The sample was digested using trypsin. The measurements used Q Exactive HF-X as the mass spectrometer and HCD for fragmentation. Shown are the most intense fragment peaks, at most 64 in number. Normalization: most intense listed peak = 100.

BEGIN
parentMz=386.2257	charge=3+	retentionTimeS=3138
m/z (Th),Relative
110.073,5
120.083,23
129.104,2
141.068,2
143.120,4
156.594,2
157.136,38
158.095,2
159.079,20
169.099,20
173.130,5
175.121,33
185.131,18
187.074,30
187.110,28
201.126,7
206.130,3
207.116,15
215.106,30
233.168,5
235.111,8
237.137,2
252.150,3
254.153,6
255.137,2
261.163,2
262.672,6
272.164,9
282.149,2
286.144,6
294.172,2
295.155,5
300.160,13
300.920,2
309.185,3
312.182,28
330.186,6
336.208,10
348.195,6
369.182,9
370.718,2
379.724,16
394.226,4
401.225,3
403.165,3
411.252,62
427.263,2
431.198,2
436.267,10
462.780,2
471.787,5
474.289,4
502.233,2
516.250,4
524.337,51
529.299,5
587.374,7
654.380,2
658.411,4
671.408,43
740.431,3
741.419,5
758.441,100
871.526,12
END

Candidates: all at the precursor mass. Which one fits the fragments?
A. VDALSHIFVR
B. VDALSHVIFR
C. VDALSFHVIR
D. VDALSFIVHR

It is D, VDALSFIVHR. Series b and y, matched ions: 11 for A, 11 for B, 13 for C and 17 for D.

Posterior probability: 99%
Matched peaks: 110.073 = immonium H | 120.083 = immonium F | 156.594 = y2 2+ | 157.136 = AL-CO internal | 158.095 = y1-NH3 | 159.079 = DA-CO internal | 173.130 = LS-CO internal | 175.121 = y1 | 185.131 = AL internal | 187.074 = DA internal | 187.110 = a2 | 201.126 = LS internal | 206.130 = y3 2+ | 207.116 = SF-CO internal | 215.106 = b2 | 233.168 = FI-CO internal | 235.111 = SF internal | 237.137 = VH internal | 254.153 = ALS-H2O internal | 261.163 = FI internal | 262.672 = y4 2+ | 272.164 = ALS internal | 286.144 = b3 | 294.172 = y2-H2O | 295.155 = y2-NH3 | 300.160 = DAL internal | 312.182 = y2 | 330.186 = LSF-H2O internal | 336.208 = y5 2+ | 348.195 = LSF internal | 370.718 = y6-H2O 2+ | 379.724 = y6 2+ | 394.226 = y3-NH3 | 411.252 = y3 | 427.263 = y7-H2O 2+ | 436.267 = y7 2+ | 462.780 = y8-H2O 2+ | 471.787 = y8 2+ | 524.337 = y4 | 529.299 = y9 2+ | 654.380 = y5-NH3 | 671.408 = y5 | 740.431 = y6-H2O | 741.419 = y6-NH3 | 758.441 = y6 | 871.526 = y7